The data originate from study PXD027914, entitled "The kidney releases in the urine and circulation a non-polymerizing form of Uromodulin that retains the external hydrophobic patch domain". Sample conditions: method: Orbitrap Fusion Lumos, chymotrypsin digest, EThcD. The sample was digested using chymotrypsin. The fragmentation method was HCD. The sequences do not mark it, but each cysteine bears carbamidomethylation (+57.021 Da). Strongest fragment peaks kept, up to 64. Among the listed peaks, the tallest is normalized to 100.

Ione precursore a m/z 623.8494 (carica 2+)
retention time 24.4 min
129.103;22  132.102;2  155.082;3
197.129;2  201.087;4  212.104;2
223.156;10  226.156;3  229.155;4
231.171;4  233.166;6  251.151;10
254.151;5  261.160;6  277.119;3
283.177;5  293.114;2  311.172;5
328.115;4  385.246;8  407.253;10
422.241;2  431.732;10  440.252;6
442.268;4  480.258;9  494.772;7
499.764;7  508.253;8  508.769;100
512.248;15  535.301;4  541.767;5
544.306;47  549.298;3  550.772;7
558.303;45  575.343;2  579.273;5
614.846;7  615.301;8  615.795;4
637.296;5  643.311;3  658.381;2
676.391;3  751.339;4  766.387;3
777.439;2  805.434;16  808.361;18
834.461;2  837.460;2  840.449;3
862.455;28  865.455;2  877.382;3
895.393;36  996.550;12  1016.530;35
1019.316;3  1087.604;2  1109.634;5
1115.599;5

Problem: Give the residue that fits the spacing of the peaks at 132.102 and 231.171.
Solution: For a gap of 99.069, the match is valine (V), with residue mass 99.068.

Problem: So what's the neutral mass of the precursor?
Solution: It comes to 1245.684 Da, via (m/z − 1.00728) × 2.

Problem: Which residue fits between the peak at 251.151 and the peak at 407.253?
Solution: The separation is 156.102, consistent with arginine (R) at residue mass 156.101.

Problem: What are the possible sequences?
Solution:
- HIRPATEGPGVL	0.99

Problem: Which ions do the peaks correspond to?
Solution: [(132.102, "y_1"), (231.171, "y_2"), (385.246, "y_4"), (442.268, "y_5"), (840.449, "y_9"), (996.550, "y_10"), (1109.634, "y_11"), (251.151, "b_2"), (407.253, "b_3"), (575.343, "b_5"), (676.391, "b_6"), (805.434, "b_7"), (862.455, "b_8"), (431.732, "b_8++"), (480.258, "b_9++"), (1016.530, "b_10"), (508.769, "b_10++"), (1115.599, "b_11"), (558.303, "b_11++"), (658.381, "b_6-H2O"), (499.764, "b_10-H2O++"), (549.298, "b_11-H2O++"), (223.156, "a_2"), (777.439, "a_7"), (834.461, "a_8"), (1087.604, "a_11"), (614.846, "precursor-H2O++"), (155.082, "int(GP)"), (212.104, "int(GPG)"), (254.151, "int(PGV)"), (311.172, "int(GPGV)")]